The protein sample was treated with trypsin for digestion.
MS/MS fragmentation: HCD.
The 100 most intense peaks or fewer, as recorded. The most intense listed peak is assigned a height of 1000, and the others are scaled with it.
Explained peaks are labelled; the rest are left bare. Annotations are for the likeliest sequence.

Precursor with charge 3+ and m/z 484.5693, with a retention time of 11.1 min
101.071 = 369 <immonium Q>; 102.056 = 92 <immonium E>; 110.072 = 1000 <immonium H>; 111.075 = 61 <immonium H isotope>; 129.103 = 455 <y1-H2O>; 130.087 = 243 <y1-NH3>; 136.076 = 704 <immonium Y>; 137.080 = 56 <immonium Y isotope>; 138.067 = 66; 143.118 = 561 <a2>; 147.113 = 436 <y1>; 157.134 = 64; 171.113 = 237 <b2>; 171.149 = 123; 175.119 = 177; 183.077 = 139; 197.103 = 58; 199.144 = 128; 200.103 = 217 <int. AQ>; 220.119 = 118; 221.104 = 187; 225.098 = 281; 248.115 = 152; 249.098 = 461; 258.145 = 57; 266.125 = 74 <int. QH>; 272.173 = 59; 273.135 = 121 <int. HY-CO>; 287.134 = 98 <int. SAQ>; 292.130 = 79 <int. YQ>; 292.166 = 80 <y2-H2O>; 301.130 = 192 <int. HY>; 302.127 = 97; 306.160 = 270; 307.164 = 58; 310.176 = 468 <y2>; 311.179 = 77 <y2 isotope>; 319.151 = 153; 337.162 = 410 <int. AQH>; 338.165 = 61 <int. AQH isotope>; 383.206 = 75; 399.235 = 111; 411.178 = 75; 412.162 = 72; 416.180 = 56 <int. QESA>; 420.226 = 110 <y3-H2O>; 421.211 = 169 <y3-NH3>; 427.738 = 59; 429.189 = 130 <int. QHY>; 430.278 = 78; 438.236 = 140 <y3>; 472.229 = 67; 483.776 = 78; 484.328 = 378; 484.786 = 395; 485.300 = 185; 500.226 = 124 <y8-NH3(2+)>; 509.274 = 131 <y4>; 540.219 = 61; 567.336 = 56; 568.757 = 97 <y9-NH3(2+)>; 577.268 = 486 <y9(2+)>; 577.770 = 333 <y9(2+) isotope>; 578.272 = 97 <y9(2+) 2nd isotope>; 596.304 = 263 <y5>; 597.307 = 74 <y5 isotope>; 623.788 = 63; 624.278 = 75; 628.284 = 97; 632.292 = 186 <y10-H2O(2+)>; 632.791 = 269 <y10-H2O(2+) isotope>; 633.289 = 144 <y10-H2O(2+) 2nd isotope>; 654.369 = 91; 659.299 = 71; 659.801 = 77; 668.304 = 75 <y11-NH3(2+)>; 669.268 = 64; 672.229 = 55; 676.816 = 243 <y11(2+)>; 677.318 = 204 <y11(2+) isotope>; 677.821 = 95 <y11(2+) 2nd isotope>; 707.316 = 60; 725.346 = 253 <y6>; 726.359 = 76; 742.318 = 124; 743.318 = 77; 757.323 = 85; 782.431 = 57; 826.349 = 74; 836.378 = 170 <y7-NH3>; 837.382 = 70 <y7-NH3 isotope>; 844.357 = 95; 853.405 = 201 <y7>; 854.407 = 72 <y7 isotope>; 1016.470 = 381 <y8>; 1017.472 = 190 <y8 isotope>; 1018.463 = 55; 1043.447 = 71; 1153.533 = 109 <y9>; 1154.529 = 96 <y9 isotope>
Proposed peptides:
#1 VAQHYQESAQYK (prob. 99%)
Formula: C64H94N18O21
Calculated monoisotopic mass: 1450.6841 Da
Precursor mass error: +1.4 ppm
Observed mass: 1450.686 Da
Stretches of unproven order: none
Probable co-eluting peptide: LAQSHAIAR, 2+, precursor 483.78. Ions: 175.119 y1; 430.278 y4; 567.336 y5; 654.369 y6; 782.431 y7